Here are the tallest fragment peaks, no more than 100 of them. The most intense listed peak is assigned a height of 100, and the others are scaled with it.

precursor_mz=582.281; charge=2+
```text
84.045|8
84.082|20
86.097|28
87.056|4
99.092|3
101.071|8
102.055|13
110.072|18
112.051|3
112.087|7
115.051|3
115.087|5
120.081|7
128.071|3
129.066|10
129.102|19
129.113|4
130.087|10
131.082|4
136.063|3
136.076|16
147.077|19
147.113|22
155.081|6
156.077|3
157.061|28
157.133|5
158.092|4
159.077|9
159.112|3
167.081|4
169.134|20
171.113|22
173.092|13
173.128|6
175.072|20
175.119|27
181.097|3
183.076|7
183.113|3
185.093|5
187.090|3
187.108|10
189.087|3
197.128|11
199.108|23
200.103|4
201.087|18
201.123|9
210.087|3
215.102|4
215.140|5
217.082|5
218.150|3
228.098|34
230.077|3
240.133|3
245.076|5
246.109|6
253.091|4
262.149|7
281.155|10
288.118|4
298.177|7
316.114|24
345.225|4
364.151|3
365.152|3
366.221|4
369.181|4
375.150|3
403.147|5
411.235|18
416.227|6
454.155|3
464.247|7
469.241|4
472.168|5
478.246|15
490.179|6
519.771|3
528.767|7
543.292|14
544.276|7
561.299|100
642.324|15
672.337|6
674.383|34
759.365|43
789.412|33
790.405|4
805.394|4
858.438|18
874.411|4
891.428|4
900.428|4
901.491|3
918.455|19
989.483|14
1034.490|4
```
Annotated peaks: {"84.045": "imm. E-H2O", "86.097": "imm. L/I", "102.055": "imm. E", "112.087": "imm. R-NH3", "129.113": "imm. R", "131.082": "int SA-CO", "147.077": "a2", "157.061": "b2-H2O", "158.092": "y1-NH3", "159.077": "int SA", "171.113": "int PT-CO", "173.092": "int AE-CO", "175.072": "b2", "175.119": "y1", "181.097": "int PT-H2O", "183.076": "int AE-H2O", "189.087": "int TS", "199.108": "int PT", "201.087": "int AE", "217.082": "int ED-CO", "228.098": "b3-H2O", "245.076": "int ED", "246.109": "b3", "262.149": "y2", "281.155": "y5 2+", "288.118": "int SAE", "316.114": "int AED", "375.150": "b4", "403.147": "int SAED", "464.247": "y4", "472.168": "b5-H2O", "490.179": "b5", "543.292": "y5-H2O", "544.276": "y5-NH3", "561.299": "y5", "674.383": "y6", "789.412": "y7", "918.455": "y8", "989.483": "y9"}
Peptide candidates:
1. SSAEDLPTTSR	confident
Chemical formula: C46H78N14O21 | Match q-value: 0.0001 | Neutral mass: 1162.547 Da

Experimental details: The study's record names Caenorhabditis elegans and Homo sapiens. Digested with trypsin. MS2 spectra: HCD, acquired on Q Exactive HF.